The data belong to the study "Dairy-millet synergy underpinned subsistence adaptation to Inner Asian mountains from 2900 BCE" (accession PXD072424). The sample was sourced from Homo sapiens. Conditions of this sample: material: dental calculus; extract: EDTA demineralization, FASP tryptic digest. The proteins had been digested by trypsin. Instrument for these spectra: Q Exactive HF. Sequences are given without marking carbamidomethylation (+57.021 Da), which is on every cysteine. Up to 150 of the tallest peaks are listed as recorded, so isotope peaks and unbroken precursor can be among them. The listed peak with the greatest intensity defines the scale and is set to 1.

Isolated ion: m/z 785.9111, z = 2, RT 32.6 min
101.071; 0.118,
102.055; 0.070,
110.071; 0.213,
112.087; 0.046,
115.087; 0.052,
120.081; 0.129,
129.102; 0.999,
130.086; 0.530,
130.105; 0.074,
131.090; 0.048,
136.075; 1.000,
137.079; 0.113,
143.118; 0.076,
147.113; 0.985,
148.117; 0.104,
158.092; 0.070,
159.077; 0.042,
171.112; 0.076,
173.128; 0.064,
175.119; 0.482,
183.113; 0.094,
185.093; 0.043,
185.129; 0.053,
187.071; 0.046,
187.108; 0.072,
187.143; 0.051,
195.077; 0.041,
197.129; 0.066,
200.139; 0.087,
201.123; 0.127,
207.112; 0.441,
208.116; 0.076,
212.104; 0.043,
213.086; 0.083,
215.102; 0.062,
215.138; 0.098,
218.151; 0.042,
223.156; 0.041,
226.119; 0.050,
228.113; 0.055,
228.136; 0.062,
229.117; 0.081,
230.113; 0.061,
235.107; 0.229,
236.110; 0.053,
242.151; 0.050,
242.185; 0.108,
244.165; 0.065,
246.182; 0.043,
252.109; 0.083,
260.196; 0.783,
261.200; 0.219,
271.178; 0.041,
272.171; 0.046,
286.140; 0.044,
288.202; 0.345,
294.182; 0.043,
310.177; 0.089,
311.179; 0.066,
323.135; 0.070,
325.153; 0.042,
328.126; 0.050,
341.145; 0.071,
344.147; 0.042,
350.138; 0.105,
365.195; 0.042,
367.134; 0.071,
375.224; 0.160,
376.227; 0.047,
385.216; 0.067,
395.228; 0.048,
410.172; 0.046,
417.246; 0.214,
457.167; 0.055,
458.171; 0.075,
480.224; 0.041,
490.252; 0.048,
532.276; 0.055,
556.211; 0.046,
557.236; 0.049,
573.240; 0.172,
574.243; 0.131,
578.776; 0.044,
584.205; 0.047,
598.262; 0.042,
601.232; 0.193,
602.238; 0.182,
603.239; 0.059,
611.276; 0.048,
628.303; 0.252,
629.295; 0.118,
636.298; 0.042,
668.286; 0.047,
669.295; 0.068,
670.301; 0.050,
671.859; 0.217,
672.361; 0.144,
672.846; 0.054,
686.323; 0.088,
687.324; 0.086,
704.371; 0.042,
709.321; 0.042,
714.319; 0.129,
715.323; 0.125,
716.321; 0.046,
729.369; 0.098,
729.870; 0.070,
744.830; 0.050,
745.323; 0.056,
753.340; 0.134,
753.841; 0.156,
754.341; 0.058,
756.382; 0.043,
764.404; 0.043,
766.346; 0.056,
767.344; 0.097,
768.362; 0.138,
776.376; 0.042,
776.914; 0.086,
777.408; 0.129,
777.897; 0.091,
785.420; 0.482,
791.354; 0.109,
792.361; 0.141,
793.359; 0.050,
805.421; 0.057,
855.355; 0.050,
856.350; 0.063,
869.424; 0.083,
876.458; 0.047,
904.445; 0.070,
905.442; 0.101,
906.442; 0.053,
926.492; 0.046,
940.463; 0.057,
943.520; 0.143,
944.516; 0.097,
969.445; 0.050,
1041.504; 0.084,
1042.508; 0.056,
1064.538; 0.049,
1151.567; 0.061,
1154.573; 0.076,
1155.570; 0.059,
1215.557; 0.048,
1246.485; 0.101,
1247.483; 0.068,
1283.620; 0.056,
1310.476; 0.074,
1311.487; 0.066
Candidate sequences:
1) LN(deam)RQN(deam)QIAVDEIR: fairly confident
2) LN(deam)RQ(deam)NQIAVDEIR: doubtful
Positional isomers that this scan does not fully resolve.
Mods: deamidation on N2 and deamidation on N5
Monoisotopic mass: 1569.8111 Da
Precursor mass error: -2.2 ppm
Matched intensity: 19%
Cleavages seen: 8 of 12
Order not shown by the fragments: Q4-N5, Q6-V9
Matched peaks under the best match: 175.119: y1; 288.202: y2; 628.303: b5; 671.859: y11^2+; 417.246: y3; 672.361: y11^2+ isotope; 943.520: y8; 777.408: parent-NH3^2+; 201.123: a2; 101.071: Imm-Q; 729.369: y12^2+; 944.516: y8 isotope; 776.914: parent-H2O^2+; 229.117: b2; 1154.573: b10; 102.055: Imm-E; 729.870: y12^2+ isotope; 158.092: y1-NH3; 385.216: b3; 1155.570: b10 isotope; 1283.620: b11; 532.276: y4; 611.276: b5-NH3; 926.492: y8-NH3; 112.087: Imm-R-NH3; 271.178: y2-NH3